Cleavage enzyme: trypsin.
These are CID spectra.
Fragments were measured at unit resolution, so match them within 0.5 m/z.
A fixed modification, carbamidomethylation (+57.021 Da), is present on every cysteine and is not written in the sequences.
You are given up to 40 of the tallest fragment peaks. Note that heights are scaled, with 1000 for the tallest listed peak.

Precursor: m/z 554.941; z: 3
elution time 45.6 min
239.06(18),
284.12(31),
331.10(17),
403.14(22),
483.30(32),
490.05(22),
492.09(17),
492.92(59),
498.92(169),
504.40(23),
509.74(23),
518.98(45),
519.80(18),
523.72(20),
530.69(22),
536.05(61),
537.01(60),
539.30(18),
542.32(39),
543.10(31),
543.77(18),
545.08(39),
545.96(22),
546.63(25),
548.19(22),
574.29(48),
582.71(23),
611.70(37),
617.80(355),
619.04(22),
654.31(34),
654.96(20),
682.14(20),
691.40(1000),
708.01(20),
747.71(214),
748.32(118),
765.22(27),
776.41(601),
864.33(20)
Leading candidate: not identified
Neutral mass: 1661.801 Da